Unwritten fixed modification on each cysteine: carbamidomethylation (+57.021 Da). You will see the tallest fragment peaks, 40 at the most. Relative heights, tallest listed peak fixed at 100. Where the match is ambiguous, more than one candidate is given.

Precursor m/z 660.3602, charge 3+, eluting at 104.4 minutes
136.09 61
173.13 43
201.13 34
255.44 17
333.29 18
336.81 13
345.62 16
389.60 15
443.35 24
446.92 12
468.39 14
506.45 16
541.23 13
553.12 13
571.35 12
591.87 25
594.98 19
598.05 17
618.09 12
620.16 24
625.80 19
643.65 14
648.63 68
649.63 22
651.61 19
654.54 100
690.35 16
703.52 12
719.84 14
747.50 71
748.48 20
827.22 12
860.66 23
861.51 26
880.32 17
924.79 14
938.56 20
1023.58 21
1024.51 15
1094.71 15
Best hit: TVIGDVTQAAYLGPFLWK
Reliability: 90%
Error: +1.2 ppm | Matched intensity: 50% | Bond coverage: 7 of 17 | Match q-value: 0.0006 | Observed mass: 1978.059 Da | Residues whose order the peaks leave open: T1-V2, I3-A9, P14-L16, W17-K18
Peaks accounted for:
136.09 61 Y immonium
173.13 43 a2
201.13 34 b2
255.44 17 ?
333.29 18 y2
336.81 13 ?
345.62 16 ?
389.60 15 ?
443.35 24 b9++
446.92 12 ?
468.39 14 ?
506.45 16 ?
541.23 13 ?
553.12 13 ?
571.35 12 ?
591.87 25 ?
594.98 19 ?
598.05 17 ?
618.09 12 ?
620.16 24 ?
625.80 19 ?
643.65 14 ?
648.63 68 ?
649.63 22 ?
651.61 19 ?
654.54 100 precursor-H2O+++
690.35 16 y5
703.52 12 ?
719.84 14 ?
747.50 71 y6
748.48 20 y6 iso1
827.22 12 ?
860.66 23 y7
861.51 26 ?
880.32 17 ?
924.79 14 ?
938.56 20 b10-H2O
1023.58 21 y8
1024.51 15 y8 iso1
1094.71 15 y9

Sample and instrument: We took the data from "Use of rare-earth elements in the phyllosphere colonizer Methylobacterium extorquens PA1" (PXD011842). The sample originates from Methylorubrum extorquens PA1. Sample conditions: strain: PA1; material: bacterial cells; setting: in planta (Arabidopsis thaliana phyllosphere). The proteins had been digested by trypsin. Mass spectrometer: Orbitrap Fusion. Fragmentation method: HCD. Expect fragment mass errors of up to 0.5 m/z.